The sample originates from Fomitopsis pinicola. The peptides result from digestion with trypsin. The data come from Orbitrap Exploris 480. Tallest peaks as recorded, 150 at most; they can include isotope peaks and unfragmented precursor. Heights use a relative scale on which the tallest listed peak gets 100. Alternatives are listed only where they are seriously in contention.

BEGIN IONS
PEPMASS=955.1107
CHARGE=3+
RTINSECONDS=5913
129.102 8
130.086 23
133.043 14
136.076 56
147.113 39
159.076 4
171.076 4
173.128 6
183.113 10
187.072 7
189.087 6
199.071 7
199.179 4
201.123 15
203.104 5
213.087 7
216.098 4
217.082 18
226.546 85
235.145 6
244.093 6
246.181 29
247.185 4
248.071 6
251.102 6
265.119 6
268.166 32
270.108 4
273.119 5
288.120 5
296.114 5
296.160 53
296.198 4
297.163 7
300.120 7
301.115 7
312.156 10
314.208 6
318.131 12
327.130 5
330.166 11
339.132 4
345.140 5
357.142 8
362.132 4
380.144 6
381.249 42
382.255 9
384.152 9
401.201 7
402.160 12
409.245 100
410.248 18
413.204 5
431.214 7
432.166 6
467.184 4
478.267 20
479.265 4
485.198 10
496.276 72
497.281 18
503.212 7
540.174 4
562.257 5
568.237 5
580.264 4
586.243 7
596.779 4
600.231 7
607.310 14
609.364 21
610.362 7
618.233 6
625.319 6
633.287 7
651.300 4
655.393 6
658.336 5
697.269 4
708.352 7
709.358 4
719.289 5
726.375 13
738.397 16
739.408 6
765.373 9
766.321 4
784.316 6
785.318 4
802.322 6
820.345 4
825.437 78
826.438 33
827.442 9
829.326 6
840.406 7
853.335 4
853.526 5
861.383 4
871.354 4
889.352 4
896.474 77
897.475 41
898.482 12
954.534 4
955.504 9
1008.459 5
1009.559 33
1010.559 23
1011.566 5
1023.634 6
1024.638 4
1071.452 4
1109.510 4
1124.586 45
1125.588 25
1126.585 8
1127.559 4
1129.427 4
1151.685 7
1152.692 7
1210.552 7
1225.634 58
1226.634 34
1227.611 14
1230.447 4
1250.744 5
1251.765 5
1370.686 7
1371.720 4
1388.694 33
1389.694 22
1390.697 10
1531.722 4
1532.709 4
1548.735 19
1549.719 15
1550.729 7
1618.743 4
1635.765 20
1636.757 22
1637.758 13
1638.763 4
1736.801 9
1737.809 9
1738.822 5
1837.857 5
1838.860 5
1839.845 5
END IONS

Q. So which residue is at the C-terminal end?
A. K, that is, lysine.

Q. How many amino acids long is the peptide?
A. Peptide length = 27 residues.

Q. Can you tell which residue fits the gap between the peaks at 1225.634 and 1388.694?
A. The separation is 163.060, consistent with tyrosine (Y) at residue mass 163.063.

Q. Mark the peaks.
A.
147.113,y_1+
246.181,y_2+
609.364,y_5+
738.397,y_6+
825.437,y_7+
896.474,y_8+
1009.559,y_9+
1124.586,y_10+
1225.634,y_11+
1388.694,y_12+
1548.735,y_13+
1635.765,y_14+
1736.801,y_15+
1837.857,y_16+
296.160,b_3+
409.245,b_4+
496.276,b_5+
625.319,b_6+
726.375,b_7+
840.406,b_9+
129.102,y_1-H2O+
130.086,y_1-NH3+
1370.686,y_12-H2O+
1618.743,y_14-NH3+
478.267,b_5-H2O+
607.310,b_6-H2O+
708.352,b_7-H2O+
765.373,b_8-H2O+
1008.459,b_11-H2O+
1109.510,b_12-H2O+
1210.552,b_13-H2O+
268.166,a_3+
381.249,a_4+
159.076,internal TG
171.076,internal TS-H2O
173.128,internal LS-CO
183.113,internal LS-H2O
187.072,internal GE
189.087,internal TS
199.071,internal SE-H2O
201.123,internal LS
203.104,internal TT
216.098,internal TGG
217.082,internal SE
244.093,internal GGE
248.071,internal SC(cam)
251.102,internal SY
265.119,internal YT
270.108,internal ETG-H2O
273.119,internal TGGG
288.120,internal ETG
296.198,internal ILS-H2O
300.120,internal SET-H2O
301.115,internal GGGE
312.156,internal LSE-H2O
314.208,internal ILS
318.131,internal SET
330.166,internal LSE
345.140,internal ETGG
380.144,internal YTD
401.201,internal TDLA
431.214,internal LSET
540.174,internal C(cam)YTD
133.043,imm C(cam)
136.076,imm Y
247.185,y_2+ isotope
297.163,b_3+ isotope
382.255,a_4+ isotope
410.248,b_4+ isotope
497.281,b_5+ isotope
610.362,y_5+ isotope
709.358,b_7-H2O+ isotope
826.438,y_7+ isotope
827.442,y_7+ 2nd isotope
897.475,y_8+ isotope
898.482,y_8+ 2nd isotope
1010.559,y_9+ isotope
1011.566,y_9+ 2nd isotope
1125.588,y_10+ isotope
1126.585,y_10+ 2nd isotope
1226.634,y_11+ isotope
1389.694,y_12+ isotope
1390.697,y_12+ 2nd isotope
1636.757,y_14+ isotope
1637.758,y_14+ 2nd isotope
1638.763,y_14+ 3rd isotope
1737.809,y_15+ isotope
1738.822,y_15+ 2nd isotope
1838.860,y_16+ isotope

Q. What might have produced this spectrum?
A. (pyro)-QAILSETGGGETTSC(cam)YTDLASELSYVK
Estimated confidence: 0.99

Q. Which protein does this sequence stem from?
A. cellulase (FOMPIDRAFT_100175, S8EE09, Fomitopsis schrenkii), residues 263 to 289.

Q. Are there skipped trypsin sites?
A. The peptide contains none.

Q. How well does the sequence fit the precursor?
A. Error in ppm: -0.5 (calculated m/z 955.1112).